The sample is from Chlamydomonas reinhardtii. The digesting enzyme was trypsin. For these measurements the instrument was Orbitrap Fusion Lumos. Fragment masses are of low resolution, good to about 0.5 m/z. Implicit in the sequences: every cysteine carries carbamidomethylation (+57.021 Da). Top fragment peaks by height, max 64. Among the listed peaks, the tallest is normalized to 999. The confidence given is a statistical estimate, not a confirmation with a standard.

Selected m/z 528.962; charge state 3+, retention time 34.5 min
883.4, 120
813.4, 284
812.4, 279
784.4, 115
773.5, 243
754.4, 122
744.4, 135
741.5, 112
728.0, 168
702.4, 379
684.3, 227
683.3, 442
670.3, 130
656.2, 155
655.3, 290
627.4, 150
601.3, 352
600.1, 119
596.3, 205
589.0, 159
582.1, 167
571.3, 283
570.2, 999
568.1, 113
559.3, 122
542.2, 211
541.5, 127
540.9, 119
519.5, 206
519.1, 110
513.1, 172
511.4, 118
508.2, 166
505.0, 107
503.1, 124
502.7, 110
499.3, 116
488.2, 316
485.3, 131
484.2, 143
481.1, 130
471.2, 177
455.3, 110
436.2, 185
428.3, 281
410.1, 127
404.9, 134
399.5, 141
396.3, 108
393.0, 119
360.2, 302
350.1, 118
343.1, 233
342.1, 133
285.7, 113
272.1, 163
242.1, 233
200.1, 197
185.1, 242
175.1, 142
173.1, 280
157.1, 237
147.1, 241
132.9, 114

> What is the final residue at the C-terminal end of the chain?
K, that is, lysine.

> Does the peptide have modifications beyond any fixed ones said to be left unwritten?
No, none.

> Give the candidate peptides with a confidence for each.
#1 ARAEAALEATLQAAAK (0.99)

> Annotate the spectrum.
- 147.1: y1
- 360.2: y4
- 488.2: y5
- 601.3: y6
- 702.4: y7
- 773.5: y8
- 508.2: y10 2+
- 499.3: b5
- 570.2: b6
- 285.7: b6 2+
- 683.3: b7
- 812.4: b8
- 883.4: b9
- 272.1: y3-NH3
- 343.1: y4-NH3
- 655.3: a7
- 200.1: a2 or y2-H2O
- 571.3: b6 isotope